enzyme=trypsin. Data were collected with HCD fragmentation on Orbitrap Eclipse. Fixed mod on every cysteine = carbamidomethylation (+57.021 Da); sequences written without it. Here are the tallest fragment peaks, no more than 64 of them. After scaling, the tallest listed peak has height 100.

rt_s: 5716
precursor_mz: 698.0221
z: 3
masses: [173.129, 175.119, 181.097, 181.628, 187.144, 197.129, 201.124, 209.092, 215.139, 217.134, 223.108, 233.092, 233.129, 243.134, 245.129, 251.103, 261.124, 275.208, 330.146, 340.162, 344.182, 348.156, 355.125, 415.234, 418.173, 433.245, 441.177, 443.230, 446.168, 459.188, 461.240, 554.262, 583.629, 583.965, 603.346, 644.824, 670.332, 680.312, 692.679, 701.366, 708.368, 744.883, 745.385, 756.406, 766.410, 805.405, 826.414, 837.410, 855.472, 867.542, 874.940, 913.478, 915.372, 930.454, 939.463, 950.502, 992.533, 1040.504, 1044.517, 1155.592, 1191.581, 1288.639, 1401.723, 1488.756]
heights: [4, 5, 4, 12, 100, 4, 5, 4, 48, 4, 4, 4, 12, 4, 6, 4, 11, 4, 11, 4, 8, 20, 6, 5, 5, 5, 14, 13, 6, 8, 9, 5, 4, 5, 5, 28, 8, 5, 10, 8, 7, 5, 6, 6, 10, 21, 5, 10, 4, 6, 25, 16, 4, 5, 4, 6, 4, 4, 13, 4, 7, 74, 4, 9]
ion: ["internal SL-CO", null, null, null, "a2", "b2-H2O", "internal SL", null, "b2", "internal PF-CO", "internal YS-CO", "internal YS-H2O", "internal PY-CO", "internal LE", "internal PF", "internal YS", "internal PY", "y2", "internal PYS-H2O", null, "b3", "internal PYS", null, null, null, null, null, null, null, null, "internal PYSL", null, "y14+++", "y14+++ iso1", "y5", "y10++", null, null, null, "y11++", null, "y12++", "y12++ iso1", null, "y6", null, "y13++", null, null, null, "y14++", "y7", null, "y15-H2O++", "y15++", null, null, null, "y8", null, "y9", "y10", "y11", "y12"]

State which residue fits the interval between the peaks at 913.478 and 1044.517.
Between the peaks lies a gap of 131.039, matching methionine (M), for which the residue mass is 131.040.

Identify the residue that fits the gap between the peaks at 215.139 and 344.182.
For a gap of 129.043, the match is glutamate (E), with residue mass 129.043.

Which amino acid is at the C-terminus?
That is lysine (K).

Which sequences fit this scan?
TLEPYSLPFMFYNDVKK
Estimated probability: 99%